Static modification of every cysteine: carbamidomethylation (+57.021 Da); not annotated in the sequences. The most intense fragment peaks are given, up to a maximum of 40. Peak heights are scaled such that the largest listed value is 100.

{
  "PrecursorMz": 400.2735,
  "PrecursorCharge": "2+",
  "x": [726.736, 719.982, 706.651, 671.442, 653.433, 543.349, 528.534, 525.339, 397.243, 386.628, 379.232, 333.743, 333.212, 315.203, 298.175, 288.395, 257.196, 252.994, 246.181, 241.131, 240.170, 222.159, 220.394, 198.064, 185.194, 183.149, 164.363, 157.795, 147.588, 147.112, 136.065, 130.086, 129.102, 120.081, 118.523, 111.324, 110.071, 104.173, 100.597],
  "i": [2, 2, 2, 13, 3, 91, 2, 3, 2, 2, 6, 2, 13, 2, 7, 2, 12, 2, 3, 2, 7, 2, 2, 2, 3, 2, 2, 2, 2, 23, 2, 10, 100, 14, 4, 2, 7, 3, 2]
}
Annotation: 147.112 (y1 +K) | 246.181 (y2 +V) | 333.212 (y3 +S) | 543.349 (y5 +PL) | 671.442 (y6 +K) | 257.196 (b2 +KK) | 653.433 (b6) | 129.102 (y1-H2O) | 130.086 (y1-NH3) | 315.203 (y3-H2O) | 525.339 (y5-H2O) | 240.170 (b2-NH3) | 298.175 (PLS internal) | 397.243 (PLSV internal)
Peptide candidates:
* KKPLSVK (98%)
Calculated monoisotopic mass: 798.5327 Da
Precursor error: -0.3 ppm
Backbone bonds with an ion: 5 of 6
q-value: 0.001

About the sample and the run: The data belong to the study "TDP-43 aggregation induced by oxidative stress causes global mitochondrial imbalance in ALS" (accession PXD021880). Sample: Mus musculus. Digested with trypsin. Instrument | Q Exactive HF. Fragment peaks have been charge-reduced to 1+ wherever their charge could be determined.